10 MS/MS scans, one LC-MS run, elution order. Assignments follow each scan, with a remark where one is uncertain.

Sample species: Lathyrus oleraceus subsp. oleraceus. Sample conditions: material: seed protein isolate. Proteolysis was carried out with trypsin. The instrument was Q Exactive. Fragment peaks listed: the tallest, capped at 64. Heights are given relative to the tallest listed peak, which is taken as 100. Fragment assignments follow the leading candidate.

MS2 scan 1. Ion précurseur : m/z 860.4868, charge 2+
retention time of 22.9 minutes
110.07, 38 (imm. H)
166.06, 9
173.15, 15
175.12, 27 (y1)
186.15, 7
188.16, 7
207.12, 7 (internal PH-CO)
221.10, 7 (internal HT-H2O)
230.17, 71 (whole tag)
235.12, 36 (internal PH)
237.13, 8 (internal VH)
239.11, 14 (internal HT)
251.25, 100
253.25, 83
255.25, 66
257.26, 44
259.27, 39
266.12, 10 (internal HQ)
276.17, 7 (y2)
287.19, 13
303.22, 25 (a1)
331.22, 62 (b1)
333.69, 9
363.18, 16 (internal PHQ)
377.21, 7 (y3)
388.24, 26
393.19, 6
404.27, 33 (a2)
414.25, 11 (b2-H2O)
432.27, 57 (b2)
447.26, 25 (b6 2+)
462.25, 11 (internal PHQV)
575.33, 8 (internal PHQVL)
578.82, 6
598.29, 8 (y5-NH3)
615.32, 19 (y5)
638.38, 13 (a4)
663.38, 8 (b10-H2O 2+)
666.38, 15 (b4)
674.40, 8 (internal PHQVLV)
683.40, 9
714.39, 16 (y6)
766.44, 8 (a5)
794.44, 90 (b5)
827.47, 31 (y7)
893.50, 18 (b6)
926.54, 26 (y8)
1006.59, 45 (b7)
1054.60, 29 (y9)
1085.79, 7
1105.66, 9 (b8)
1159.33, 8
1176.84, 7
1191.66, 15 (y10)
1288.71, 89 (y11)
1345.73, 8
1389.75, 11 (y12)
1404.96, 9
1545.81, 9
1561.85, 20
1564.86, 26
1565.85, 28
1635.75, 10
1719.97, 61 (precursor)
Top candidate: (tmt)-TTPHQVLVHTTTR - very strong
Elemental formula: C72[13C]4H127N22[15N]O22
Precursor mass error: -2.3 ppm
Neutral mass: 1718.959 Da

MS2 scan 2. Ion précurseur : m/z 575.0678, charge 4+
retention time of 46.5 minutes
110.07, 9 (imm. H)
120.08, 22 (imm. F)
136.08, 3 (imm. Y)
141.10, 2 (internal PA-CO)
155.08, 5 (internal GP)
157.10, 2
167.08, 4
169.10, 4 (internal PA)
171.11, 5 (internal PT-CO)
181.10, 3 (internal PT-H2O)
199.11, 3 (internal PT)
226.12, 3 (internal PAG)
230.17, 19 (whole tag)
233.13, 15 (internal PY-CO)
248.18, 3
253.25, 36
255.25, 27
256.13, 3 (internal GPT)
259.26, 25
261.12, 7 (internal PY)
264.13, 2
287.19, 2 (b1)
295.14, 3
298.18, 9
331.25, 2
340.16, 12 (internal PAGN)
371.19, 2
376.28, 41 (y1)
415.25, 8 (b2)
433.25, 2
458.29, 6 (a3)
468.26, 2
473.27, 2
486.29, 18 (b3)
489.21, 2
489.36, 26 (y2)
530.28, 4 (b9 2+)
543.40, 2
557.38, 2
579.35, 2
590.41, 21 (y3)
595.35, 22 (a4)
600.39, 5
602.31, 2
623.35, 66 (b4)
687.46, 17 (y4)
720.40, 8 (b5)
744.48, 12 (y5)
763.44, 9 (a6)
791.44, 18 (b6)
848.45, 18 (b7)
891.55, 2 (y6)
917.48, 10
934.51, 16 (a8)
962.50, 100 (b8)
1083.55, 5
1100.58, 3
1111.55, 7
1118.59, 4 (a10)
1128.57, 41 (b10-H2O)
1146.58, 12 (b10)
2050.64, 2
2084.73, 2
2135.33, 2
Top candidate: (tmt)-GQAHPAGNPSPYFGPTLK(tmt) - very strong
Elemental formula: C100[13C]8H163N25[15N]2O28
Precursor mass error: +2.2 ppm
Neutral mass: 2296.242 Da

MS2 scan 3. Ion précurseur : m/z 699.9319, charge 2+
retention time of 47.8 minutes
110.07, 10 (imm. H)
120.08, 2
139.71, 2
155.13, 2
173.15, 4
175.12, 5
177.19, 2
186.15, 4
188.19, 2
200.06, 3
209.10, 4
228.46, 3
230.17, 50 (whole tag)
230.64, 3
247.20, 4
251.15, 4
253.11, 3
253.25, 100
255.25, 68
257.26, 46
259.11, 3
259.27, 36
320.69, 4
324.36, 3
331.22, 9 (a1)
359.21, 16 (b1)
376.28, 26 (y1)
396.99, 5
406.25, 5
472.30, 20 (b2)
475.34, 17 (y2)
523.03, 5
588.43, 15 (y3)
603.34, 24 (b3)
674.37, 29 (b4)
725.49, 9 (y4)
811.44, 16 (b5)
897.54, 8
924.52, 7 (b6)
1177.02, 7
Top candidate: (tmt)-ELMAHLVK(tmt) - very strong
Elemental formula: C58[13C]8H113N13[15N]2O15S
Precursor mass error: +1.6 ppm
Neutral mass: 1397.849 Da

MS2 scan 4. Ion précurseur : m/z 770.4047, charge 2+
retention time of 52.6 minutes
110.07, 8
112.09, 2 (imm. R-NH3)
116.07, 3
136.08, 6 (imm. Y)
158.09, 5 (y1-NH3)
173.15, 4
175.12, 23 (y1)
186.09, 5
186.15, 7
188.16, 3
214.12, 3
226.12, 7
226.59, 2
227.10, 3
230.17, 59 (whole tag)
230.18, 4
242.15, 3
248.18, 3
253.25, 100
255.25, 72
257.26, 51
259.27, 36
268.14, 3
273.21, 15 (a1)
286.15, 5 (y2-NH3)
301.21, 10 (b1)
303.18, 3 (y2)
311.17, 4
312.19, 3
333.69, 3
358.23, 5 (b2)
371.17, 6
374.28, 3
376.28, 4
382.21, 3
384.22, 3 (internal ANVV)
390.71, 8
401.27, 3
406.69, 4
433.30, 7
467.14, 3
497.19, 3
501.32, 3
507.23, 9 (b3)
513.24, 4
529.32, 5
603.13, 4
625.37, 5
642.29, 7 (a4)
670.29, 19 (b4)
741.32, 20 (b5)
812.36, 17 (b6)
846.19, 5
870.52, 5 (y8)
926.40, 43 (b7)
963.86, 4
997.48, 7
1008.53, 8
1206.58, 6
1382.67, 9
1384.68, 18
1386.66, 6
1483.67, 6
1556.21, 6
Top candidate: [+229.1629]-AGC[+45.9877]YAANVVIQR - strong
Neutral mass: 1538.795 Da

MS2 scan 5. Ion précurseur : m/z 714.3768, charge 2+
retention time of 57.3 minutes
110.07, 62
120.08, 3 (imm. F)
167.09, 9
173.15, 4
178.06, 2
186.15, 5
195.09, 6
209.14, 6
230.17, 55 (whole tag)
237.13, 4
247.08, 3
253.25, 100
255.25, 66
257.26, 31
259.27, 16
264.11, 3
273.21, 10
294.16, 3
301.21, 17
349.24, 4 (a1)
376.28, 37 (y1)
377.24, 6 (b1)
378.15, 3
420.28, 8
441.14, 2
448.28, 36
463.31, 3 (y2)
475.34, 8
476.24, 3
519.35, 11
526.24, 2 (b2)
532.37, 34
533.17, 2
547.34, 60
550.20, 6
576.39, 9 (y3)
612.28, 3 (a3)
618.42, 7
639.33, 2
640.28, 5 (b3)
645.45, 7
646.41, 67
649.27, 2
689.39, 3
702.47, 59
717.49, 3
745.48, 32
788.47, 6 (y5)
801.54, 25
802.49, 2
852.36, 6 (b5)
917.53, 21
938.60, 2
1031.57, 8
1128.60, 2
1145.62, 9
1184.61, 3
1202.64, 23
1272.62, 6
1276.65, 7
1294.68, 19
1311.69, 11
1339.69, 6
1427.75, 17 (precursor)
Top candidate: [+229.1629]-FC[+45.9877]NPDLSK[+229.1629] - strong
Neutral mass: 1426.739 Da
Further peaks fit a co-eluting peptide: (tmt)-AFVVVGDNNGHVGLGVK(tmt), 3+, precursor 714.08. Ions: 448.28 b2; 475.34 y2; 532.37 y3; 547.34 b3; 645.45 y4; 646.41 b4; 702.47 y5; 745.48 b5; 801.54 y6; 917.53 b7; 938.60 y7; 1031.57 b8; 1145.62 b9; 1202.64 b10; 1339.69 b11

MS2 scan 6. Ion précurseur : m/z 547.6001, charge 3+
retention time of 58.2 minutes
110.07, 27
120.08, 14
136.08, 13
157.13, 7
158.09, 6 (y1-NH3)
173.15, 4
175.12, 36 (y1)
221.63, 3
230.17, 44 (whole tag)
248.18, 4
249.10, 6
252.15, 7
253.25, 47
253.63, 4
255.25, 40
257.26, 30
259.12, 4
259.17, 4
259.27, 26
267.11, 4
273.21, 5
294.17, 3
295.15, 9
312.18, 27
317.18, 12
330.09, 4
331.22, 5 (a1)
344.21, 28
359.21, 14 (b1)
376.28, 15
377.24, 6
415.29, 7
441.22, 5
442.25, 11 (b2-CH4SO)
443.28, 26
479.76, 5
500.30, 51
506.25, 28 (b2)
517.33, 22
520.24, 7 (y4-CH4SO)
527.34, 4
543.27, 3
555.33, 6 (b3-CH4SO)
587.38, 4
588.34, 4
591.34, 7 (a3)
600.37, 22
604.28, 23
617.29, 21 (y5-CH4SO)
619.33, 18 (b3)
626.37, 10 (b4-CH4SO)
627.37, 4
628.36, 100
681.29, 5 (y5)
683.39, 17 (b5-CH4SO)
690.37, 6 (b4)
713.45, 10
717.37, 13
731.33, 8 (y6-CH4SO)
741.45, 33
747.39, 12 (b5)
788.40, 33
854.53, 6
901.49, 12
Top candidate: [+229.1629]-EM[+15.9949]LAGVNPC[+45.9877]M[+15.9949]IR - strong
Neutral mass: 1639.778 Da

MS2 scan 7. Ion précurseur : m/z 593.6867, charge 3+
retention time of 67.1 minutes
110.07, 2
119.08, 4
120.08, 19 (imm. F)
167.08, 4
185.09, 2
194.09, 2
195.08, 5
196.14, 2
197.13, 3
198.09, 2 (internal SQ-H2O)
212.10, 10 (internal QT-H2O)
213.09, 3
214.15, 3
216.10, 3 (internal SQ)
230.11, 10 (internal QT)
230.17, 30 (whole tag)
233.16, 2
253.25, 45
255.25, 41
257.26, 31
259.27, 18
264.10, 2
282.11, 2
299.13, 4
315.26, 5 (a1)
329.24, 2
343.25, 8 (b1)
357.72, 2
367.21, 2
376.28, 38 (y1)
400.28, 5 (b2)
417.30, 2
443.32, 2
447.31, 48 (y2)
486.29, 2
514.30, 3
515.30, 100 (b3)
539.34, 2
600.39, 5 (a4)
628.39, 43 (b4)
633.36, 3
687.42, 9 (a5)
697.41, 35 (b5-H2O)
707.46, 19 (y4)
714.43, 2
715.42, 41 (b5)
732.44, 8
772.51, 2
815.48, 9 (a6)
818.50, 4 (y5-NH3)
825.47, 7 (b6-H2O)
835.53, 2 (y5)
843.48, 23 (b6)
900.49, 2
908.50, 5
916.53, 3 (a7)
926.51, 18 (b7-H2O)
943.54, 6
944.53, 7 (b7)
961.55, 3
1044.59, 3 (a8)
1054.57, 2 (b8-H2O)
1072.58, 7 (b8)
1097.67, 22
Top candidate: (tmt)-LGDLSQTQIFAK(tmt) - very strong
Elemental formula: C75[13C]8H137N17[15N]2O23
Precursor mass error: +2.2 ppm
Neutral mass: 1778.038 Da

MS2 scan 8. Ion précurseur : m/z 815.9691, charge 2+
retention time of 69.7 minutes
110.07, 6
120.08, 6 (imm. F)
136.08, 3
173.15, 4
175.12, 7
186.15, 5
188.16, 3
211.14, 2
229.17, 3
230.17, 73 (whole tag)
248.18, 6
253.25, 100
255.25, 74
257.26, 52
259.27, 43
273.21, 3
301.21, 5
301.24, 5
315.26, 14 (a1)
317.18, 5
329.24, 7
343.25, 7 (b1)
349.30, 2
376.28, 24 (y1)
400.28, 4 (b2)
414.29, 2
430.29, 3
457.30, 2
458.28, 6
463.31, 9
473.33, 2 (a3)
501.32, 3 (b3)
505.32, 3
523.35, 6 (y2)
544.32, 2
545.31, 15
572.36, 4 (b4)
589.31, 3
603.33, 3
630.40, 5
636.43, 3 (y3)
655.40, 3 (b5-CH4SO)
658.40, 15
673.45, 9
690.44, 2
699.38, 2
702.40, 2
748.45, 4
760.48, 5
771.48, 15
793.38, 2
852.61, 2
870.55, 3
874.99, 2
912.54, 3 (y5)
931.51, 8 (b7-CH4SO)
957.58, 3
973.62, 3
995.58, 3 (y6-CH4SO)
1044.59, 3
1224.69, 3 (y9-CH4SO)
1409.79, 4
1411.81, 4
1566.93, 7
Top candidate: (tmt)-IGTAM(ox)FEIFK(tmt) - strong
Elemental formula: C71[13C]8H125N13[15N]2O19S
Precursor mass error: +1.9 ppm
Neutral mass: 1629.924 Da
Further peaks fit a co-eluting peptide: (tmt)-VESLLVSPISK(tmt), 2+, precursor 815.52. Ions: 458.28 b2; 463.31 y2; 545.31 b3; 658.40 b4; 673.45 y4; 760.48 y5; 771.48 b5; 870.55 b6; 957.58 b7

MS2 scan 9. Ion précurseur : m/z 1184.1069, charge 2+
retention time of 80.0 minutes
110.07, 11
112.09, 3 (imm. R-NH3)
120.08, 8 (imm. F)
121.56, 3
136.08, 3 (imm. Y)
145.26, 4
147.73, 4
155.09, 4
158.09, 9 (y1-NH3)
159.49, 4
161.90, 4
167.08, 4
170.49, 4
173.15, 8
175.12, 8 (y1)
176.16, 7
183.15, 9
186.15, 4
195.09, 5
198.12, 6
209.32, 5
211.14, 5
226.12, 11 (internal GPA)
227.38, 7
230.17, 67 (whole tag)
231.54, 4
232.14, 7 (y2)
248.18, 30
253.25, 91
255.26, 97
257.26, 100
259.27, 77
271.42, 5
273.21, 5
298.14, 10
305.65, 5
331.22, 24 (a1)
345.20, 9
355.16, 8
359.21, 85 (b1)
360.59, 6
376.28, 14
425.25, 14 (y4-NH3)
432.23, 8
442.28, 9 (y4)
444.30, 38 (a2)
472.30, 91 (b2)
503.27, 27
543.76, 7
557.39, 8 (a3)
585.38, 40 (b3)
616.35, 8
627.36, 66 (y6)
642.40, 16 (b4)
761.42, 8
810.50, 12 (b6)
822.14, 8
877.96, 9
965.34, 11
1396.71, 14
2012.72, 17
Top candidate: (tmt)-ELIGPAM(ox)YFGLMGDGQPIGR - weak; alternatively (tmt)-ELIGPAMYFGLM(ox)GDGQPIGR - very weak
The doubt is over which residue is modified.
Neutral mass: 2366.199 Da

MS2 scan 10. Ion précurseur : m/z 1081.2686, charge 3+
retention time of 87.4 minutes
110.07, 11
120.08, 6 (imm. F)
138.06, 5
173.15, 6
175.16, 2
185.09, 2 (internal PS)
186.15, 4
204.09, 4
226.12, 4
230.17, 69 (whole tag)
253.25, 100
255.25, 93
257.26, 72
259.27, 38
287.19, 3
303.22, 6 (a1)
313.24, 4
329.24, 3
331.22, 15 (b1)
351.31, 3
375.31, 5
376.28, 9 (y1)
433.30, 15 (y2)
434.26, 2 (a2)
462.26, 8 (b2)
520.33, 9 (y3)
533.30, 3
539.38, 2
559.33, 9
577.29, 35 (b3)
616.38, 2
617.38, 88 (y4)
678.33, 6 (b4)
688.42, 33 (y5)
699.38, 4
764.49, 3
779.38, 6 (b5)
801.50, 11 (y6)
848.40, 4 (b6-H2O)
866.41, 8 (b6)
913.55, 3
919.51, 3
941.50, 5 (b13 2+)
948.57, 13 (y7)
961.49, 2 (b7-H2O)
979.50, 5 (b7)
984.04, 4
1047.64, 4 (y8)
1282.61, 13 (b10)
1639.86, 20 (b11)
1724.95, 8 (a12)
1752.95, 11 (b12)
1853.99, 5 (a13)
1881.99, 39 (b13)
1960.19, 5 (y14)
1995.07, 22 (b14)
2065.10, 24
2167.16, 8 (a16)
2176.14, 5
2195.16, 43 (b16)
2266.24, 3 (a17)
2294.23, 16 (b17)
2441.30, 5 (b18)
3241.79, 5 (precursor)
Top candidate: (tmt)-TMDTTSLTSDK(tmt)LELAEVFLAPSGK(tmt) - very strong
Elemental formula: C135[13C]12H244N29[15N]3O46S
Precursor mass error: +2.1 ppm
Neutral mass: 3240.784 Da